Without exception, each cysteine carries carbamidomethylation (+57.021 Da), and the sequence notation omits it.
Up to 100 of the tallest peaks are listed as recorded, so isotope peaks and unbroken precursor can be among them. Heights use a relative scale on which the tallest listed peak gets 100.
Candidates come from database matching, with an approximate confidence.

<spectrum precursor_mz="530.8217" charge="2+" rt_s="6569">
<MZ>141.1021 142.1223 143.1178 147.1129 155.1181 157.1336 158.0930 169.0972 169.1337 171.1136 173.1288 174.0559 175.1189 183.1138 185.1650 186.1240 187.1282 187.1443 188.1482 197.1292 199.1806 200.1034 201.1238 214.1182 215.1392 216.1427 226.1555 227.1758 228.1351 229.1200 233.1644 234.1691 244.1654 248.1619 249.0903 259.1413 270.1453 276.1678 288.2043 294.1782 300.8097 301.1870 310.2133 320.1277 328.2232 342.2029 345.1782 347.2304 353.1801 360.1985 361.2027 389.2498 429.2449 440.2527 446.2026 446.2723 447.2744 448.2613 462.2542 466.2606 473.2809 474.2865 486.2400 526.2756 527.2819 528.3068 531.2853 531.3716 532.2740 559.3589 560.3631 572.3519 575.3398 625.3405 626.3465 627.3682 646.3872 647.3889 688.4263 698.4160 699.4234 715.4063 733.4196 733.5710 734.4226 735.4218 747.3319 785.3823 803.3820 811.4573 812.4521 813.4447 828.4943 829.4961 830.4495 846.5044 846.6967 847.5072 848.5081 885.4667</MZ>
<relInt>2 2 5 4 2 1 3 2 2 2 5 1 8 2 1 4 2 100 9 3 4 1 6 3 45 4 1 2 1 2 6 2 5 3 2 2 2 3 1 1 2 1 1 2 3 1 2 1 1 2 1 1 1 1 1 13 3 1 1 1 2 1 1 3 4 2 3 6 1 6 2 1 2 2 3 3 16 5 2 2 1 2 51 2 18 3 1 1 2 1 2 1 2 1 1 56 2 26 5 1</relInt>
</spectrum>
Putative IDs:
* TLLSSLGITR, probability 99%
Intensity explained: 78% | Bonds covered: 8 of 9 | Taxon: Rattus norvegicus | Observed mass: 1059.629 Da | Residues the ladder does not order: T1-L2
Peak labels:
m/z 143.12: internal LG-CO
m/z 158.09: y1-NH3
m/z 171.11: internal LG
m/z 173.13: internal LS-CO
m/z 175.12: y1
m/z 183.11: internal LS-H2O
m/z 187.14: a2
m/z 188.15: a2+i
m/z 197.13: b2-H2O
m/z 199.18: internal LL-CO
m/z 201.12: internal LS
m/z 215.14: b2
m/z 216.14: b2+i
m/z 227.18: internal LL
m/z 259.14: y2-NH3
m/z 276.17: y2
m/z 310.21: b3-H2O
m/z 328.22: b3
m/z 345.18: internal SSLG
m/z 389.25: y3
m/z 429.24: y4-NH3
m/z 446.27: y4
m/z 447.27: y4+i
m/z 559.36: y5
m/z 560.36: y5+i
m/z 646.39: y6
m/z 647.39: y6+i
m/z 715.41: y7-H2O
m/z 733.42: y7
m/z 734.42: y7+i
m/z 735.42: y7+2i
m/z 828.49: y8-H2O
m/z 829.50: y8-H2O+i
m/z 846.50: y8
m/z 847.51: y8+i
m/z 848.51: y8+2i

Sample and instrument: The sample was sourced from Rattus norvegicus. Conditions of this sample: strain: Sprague-Dawley; material: liver; treatment: none (standard diet alone); dose: 0 mg/kg body weight; medium: standard diet; time: 12 weeks. Proteins were digested with trypsin. The instrument in this experiment was Q Exactive; ions were fragmented by HCD.